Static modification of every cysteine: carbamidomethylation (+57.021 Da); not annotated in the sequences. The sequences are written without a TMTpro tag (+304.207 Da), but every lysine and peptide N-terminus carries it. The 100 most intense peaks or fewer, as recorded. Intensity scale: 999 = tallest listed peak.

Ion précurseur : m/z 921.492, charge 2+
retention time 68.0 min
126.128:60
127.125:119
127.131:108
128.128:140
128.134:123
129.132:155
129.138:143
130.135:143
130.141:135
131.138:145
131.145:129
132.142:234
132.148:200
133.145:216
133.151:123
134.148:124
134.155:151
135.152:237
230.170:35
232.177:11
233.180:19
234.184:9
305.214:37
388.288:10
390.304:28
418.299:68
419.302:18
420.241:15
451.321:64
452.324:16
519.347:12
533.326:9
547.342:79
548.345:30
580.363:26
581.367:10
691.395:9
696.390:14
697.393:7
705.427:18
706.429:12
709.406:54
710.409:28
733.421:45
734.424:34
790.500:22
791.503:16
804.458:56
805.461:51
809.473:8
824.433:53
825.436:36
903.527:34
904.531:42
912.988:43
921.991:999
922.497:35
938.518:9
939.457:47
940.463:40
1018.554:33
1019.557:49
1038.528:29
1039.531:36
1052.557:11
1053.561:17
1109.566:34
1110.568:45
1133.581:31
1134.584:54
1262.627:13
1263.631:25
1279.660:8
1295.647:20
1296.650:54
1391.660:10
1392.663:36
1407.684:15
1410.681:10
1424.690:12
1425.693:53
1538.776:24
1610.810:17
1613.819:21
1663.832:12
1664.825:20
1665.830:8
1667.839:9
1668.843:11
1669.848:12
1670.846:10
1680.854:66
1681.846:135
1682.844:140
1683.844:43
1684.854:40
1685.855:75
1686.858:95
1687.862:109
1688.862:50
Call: LEWAVDDEEK (confidence 0.99)
Theoretical neutral mass: 1840.9704 Da
Explained intensity: 61%
Bonds covered: 9 of 9
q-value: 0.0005
Protein: PH and SEC7 domain-containing protein 3 (Psd3, Q2PFD7)
Residues: 725-734
Taxon: Mus musculus
Measured neutral mass: 1840.969 Da
Order not shown by the fragments: none
Ions assigned: 126.128 = tag reporter | 127.125 = tag reporter | 127.131 = tag reporter | 128.128 = tag reporter | 128.134 = tag reporter | 129.132 = tag reporter | 129.138 = tag reporter | 130.135 = tag reporter | 130.141 = tag reporter | 131.138 = tag reporter | 131.145 = tag reporter | 132.142 = tag reporter | 132.148 = tag reporter | 133.145 = tag reporter | 133.151 = tag reporter | 134.148 = tag reporter | 134.155 = tag reporter | 135.152 = tag reporter | 305.214 = cleaved tag | 390.304 = a1 | 418.299 = b1 | 419.302 = b1 M+1 | 451.321 = y1 | 452.324 = y1 M+1 | 519.347 = a2 | 547.342 = b2 | 548.345 = b2 M+1 | 580.363 = y2 | 581.367 = y2 M+1 | 691.395 = y3-H2O | 705.427 = a3 | 706.429 = a3 M+1 | 709.406 = y3 | 710.409 = y3 M+1 | 733.421 = b3 | 734.424 = b3 M+1 | 804.458 = b4 | 805.461 = b4 M+1 | 824.433 = y4 | 825.436 = y4 M+1 | 903.527 = b5 | 912.988 = prec-NH3(2+) | 939.457 = y5 | 940.463 = y5 M+1 | 1018.554 = b6 | 1038.528 = y6 | 1039.531 = y6 M+1 | 1109.566 = y7 | 1110.568 = y7 M+1 | 1133.581 = b7 | 1262.627 = b8 | 1295.647 = y8 | 1391.660 = b9 | 1424.690 = y9

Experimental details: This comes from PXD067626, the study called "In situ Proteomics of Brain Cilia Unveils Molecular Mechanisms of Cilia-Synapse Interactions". The biological source of the sample is Mus musculus. Experimental condition: extract: streptavidin-enriched biotinylated proteins; fraction: fraction 4. Enzyme: trypsin. The data were collected using HCD fragmentation.